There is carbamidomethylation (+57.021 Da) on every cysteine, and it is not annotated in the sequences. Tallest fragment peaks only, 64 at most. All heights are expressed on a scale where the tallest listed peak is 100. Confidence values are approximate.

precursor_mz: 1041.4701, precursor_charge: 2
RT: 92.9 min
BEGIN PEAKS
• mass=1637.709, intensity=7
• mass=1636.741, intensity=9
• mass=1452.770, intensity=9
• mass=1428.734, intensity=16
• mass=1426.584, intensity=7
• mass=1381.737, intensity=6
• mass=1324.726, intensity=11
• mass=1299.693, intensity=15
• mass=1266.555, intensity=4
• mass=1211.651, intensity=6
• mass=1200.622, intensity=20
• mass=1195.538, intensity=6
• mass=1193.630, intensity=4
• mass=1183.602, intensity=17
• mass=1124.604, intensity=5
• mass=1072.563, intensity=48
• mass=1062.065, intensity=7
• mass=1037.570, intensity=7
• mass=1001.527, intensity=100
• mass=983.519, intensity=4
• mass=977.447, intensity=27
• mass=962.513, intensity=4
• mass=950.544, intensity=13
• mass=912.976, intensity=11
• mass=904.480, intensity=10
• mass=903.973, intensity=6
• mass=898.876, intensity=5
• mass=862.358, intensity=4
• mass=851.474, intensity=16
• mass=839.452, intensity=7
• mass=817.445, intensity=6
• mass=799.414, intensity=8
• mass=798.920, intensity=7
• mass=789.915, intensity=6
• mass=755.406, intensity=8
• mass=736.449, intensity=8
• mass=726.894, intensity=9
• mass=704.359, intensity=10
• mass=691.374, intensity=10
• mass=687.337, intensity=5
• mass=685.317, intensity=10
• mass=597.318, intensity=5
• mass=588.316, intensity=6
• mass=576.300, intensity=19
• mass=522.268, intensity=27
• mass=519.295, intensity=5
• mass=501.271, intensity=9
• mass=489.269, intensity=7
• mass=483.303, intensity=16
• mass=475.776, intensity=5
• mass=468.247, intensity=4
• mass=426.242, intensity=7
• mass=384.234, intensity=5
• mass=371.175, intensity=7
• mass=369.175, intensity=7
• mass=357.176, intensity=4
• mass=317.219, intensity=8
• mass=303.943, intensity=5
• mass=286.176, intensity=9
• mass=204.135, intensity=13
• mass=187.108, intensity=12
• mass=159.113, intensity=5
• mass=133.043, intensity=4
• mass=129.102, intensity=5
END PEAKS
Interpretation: SVVCPICASMPWGDPSYR (0.90)
Elemental formula: C90H136N24O27S3
Theoretical neutral mass: 2080.9169 Da
Cleavages seen: 8 of 17
Protein match: E3 ubiquitin-protein ligase RNF114 (Rnf114, Q9ET26)
Residues: 171-188
Organism: Mus musculus
Fragment ions: 522.268: y4, 977.447: y8, 1195.538: y10 +SM, 1266.555: y11 +A, 1426.584: y12 +C, 1636.741: y14 +PI, 898.876: y15^2 +C, 187.108: b2 +SV, 286.176: b3 +V, 159.113: a2, 133.043: immonium C(cam)

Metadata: Species: Mus musculus. Sample conditions: genotype: wild type; health: healthy. Proteolysis was carried out with trypsin. Instrument: Q Exactive HF-X; fragmentation: HCD.